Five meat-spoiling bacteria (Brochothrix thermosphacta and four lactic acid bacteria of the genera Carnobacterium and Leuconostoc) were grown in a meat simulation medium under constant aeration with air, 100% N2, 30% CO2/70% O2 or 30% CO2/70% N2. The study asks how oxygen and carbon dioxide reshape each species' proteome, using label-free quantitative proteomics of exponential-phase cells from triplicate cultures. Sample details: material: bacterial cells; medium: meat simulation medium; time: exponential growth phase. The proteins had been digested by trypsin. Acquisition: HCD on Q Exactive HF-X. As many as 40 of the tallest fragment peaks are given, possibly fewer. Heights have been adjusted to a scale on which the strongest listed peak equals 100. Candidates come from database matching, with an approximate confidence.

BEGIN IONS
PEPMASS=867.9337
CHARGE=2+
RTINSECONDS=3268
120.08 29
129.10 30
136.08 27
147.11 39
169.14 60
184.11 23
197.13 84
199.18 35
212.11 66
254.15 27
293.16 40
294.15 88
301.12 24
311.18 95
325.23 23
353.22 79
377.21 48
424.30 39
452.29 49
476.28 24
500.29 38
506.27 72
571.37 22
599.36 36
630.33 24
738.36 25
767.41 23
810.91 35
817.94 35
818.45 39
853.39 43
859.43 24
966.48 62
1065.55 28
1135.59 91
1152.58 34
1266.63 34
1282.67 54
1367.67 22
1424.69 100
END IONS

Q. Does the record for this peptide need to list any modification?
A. Negative.

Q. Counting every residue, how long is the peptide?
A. 16 residues.

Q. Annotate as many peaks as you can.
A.
y1: 147.11
y3: 377.21
y4: 476.28
y6: 738.36
y7: 853.39
y8: 966.48
y9: 1065.55
y10: 1152.58
y11: 1266.63
y12: 1367.67
y13: 1424.69
y15 2+: 810.91
b2: 212.11
b3: 311.18
y1-H2O: 129.10
b3-H2O: 293.16
b3-NH3: 294.15
a2: 184.11
p-NH3 2+: 859.43
int PVG: 254.15

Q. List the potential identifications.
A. NPVGTNSVIDMMVTEK, 99%
Likely interfering peptide: VPVGVFPEGAFKPFDK, 2+, precursor 867.48. Ions: b2 197.13, b4 353.22, y4 506.27, b6 599.36, y10 1135.59, y11 1282.67